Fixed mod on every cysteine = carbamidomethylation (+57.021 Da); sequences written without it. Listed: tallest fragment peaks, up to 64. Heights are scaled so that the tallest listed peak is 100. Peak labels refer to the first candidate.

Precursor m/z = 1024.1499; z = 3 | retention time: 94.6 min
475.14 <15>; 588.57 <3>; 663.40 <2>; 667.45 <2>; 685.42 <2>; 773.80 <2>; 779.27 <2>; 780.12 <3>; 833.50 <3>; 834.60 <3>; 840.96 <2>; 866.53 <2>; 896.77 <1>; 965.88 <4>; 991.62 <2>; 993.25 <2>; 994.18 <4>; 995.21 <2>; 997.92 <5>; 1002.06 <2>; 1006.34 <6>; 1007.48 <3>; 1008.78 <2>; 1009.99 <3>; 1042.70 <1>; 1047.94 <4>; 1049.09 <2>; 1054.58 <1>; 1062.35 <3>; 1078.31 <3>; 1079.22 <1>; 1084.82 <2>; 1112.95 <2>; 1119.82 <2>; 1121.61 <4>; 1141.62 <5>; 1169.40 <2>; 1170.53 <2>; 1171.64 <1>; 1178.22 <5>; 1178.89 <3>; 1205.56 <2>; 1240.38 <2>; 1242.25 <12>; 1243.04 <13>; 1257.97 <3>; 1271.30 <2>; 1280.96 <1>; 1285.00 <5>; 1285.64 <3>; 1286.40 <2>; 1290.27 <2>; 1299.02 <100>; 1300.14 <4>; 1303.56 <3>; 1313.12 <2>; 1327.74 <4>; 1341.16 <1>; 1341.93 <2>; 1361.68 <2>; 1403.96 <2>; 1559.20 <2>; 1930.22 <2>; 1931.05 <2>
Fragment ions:
475.14 y4
1141.62 y10
833.50 b7
1303.56 b11
965.88 b16^2
1121.61 b19^2
1178.22 b20^2
1242.25 b21^2
1299.02 b22^2
1285.64 b11-H2O
Putative IDs:
* YREVN[Deamidated]GLPIMESNYFDPSKIQLPEDD (40%)
* other (60%)

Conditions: The sample was prepared from Mus musculus. Cleaved with trypsin. MS/MS on LTQ Orbitrap Elite, fragmentation by CID. Fragment tolerance: 0.5 m/z.